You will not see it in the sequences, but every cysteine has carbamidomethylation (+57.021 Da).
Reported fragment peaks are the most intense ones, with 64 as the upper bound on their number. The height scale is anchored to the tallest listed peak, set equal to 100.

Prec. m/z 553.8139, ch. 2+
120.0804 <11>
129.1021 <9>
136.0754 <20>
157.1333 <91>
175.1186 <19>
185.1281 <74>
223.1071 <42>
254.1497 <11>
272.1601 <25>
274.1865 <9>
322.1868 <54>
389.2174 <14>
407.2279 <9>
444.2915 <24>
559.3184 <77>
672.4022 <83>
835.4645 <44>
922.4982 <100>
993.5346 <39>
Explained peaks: {"imm Y": 136.08, "a2": 157.13, "y1": 175.12, "b2": 185.13, "b3-H2O": 254.15, "b3": 272.16, "y2": 274.19, "y3": 444.29, "y4": 559.32, "y5": 672.40, "y6": 835.46, "y7": 922.50, "y8": 993.53}
Proposed sequence: LASYLDK(ac)VR
Match confidence: very high, 99%
Mods: acetylation on K7; Chemical formula: C50H83N13O15; Theoretical neutral mass: 1105.6132 Da; Error: +0.1 ppm; Bond coverage: 8 of 8; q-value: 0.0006

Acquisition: Recorded for this sample: material: biological traces on historical clothing; extract: SDS-PAGE single band, trypsin digest. Enzymatic digestion was performed using trypsin. Spectrometer: Orbitrap Astral.